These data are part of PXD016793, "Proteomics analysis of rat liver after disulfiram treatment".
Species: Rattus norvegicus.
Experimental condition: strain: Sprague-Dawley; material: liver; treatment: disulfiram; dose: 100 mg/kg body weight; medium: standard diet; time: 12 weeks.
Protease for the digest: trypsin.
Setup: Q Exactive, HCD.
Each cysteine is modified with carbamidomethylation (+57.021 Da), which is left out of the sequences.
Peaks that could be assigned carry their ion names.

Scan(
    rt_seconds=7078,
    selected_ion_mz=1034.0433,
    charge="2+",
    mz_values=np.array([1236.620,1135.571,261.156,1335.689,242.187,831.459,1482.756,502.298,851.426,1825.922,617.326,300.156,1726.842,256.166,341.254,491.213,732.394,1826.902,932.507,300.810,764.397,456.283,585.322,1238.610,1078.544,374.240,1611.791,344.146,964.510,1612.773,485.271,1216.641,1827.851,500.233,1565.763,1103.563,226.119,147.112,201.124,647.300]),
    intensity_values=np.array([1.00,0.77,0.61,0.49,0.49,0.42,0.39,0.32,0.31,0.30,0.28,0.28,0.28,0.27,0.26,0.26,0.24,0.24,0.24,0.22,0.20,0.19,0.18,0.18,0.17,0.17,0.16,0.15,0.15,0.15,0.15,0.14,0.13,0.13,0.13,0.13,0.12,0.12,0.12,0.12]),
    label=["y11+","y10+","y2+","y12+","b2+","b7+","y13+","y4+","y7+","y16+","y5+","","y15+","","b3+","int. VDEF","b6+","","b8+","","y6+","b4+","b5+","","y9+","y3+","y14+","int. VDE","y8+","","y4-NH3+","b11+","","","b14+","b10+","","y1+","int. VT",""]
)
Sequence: IKVDEFVTGNLSFDQINK, high
PTMs: none
Formula: C93H147N23O30
Precursor mass error: +1.8 ppm
Share of listed intensity explained: 83%
Bond coverage: 16 of 17
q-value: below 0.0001
Precursor neutral mass: 2066.072 Da